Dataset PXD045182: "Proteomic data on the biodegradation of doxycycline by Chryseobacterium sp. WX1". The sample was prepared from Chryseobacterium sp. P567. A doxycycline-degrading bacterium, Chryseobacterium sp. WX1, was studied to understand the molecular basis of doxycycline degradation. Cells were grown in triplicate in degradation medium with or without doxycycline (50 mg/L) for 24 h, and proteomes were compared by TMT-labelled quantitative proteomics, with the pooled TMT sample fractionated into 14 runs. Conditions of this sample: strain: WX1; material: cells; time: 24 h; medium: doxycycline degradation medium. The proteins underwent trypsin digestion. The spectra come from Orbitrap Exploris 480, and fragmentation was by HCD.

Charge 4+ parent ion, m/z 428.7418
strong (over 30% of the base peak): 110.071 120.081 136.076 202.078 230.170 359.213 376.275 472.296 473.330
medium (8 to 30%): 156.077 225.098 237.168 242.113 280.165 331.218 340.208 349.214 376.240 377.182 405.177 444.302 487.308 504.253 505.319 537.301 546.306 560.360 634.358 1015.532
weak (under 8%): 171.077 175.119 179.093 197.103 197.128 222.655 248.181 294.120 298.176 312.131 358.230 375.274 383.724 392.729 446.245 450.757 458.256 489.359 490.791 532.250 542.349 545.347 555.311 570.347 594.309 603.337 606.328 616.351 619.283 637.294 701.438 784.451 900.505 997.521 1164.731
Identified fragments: 376.275 y1 | 473.330 y2 | 237.168 y2++ | 560.360 y3 | 349.214 y4++ | 784.451 y5 | 392.729 y5++ | 490.791 y7++ | 555.311 y8++ | 359.213 b1 | 472.296 b2 | 603.337 b3 | 1015.532 b7 | 542.349 y3-H2O | 340.208 y4-H2O++ | 383.724 y5-H2O++ | 546.306 y8-H2O++ | 997.521 b7-H2O | 331.218 a1 | 444.302 a2 | 197.103 internal SH-CO | 197.128 internal T(-18.01)L | 225.098 internal SH | 294.120 internal SHS-H2O | 312.131 internal SHS | 110.071 imm H | 230.170 intact tag
Suggested sequence: (+229.16)-EIMET(-18.01)LSHSPK(+229.16)
Chance of being right: 80%
Runners-up: (+229.16)-EIMETLS(-18.01)HSPK(+229.16), probability 5%
Localization is not certain.